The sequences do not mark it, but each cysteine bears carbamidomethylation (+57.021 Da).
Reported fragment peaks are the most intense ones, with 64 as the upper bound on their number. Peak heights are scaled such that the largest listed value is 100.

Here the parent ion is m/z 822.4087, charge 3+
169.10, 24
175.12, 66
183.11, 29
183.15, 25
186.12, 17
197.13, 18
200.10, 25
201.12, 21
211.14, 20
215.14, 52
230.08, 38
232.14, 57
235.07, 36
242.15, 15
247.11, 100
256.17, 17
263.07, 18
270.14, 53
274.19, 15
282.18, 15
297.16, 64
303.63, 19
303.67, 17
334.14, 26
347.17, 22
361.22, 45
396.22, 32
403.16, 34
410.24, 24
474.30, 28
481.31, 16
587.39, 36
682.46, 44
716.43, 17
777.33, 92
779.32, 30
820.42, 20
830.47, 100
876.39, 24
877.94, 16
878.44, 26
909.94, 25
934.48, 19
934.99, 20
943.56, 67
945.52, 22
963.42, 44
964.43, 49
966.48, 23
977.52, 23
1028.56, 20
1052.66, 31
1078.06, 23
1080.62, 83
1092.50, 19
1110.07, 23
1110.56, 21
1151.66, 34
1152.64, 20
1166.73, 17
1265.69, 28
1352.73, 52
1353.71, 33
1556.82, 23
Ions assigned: [(175.12, "y1"), (183.11, "b2-CH4SO"), (247.11, "b2"), (270.14, "b3-CH4SO"), (274.19, "y2"), (334.14, "b3"), (361.22, "y3"), (403.16, "b4-H2O"), (474.30, "y4"), (587.39, "y5"), (716.43, "y6"), (830.47, "y7"), (877.94, "y16-CH4SO++"), (878.44, "y16-CH4SO++ iso1"), (909.94, "y16++"), (943.56, "y8"), (966.48, "y17++"), (1078.06, "y20-CH4SO++"), (1080.62, "y9"), (1110.07, "y20++"), (1151.66, "y10"), (1265.69, "y11"), (1352.73, "y12"), (1556.82, "y14")]
ID: VM[+15.9949]SSLLDM[+15.9949]GFSNAHINELLSVR
Confidence: 99%
Other possibilities: none found
PTMs: oxidation on M2 and oxidation on M8; Elemental formula: C105H173N29O35S2; Calculated mass: 2464.2090 Da; Precursor mass error: -1.9 ppm; Bond coverage: 17 of 21; Protein's organism: Homo sapiens; Order not fixed by the main ion series: V1-M2, S4-L5, D7-M8, G9-F10

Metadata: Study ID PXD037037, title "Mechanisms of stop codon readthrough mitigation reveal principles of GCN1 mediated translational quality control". Species in the dataset: Caenorhabditis elegans and Homo sapiens. The peptides result from digestion with trypsin. Acquired on Q Exactive HF with HCD.